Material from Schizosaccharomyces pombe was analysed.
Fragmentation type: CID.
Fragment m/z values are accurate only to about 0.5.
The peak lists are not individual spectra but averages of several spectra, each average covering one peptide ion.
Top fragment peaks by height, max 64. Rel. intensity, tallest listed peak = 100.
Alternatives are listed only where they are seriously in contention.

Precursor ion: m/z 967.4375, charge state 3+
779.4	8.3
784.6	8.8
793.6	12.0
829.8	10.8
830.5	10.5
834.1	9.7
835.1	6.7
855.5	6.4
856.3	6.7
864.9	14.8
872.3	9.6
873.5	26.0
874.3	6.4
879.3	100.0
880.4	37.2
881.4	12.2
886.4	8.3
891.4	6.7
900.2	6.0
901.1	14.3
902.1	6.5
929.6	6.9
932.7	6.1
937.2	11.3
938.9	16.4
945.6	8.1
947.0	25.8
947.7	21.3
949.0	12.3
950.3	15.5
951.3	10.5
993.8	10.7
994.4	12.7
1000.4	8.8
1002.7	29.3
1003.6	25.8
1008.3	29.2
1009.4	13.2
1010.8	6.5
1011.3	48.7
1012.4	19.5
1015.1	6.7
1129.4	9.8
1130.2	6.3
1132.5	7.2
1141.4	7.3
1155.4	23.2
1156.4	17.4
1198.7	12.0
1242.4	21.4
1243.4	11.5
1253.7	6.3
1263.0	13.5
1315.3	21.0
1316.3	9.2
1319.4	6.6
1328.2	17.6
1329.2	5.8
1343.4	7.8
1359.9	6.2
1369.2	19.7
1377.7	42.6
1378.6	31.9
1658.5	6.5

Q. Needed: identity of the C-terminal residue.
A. Lysine, K.

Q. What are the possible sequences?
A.
  AFHESNSVQEITNQC(+57.02)FEPYNQMVK	99%

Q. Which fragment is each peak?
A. 879.3 -> y7; 1008.3 -> y8; 1155.4 -> y9; 1315.3 -> y10; 779.4 -> y12^2+; 1658.5 -> y13; 829.8 -> y13^2+; 886.4 -> y14^2+; 1015.1 -> y16^2+; 872.3 -> b8; 1000.4 -> b9; 1129.4 -> b10; 1242.4 -> b11; 1343.4 -> b12; 873.5 -> b15^2+; 947.0 -> b16^2+; 1011.3 -> b17^2+; 1141.4 -> b19^2+; 1198.7 -> b20^2+; 1328.2 -> b22^2+; 1377.7 -> b23^2+; 1132.5 -> b19-18^2+; 880.4 -> y7 iso1; 1009.4 -> y8 iso1; 1156.4 -> y9 iso1; 1243.4 -> b11 iso1; 1316.3 -> y10 iso1

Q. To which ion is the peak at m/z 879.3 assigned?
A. That's y7 at m/z 879.3, in other words the last 7 residues (PYNQMVK), charge 1+.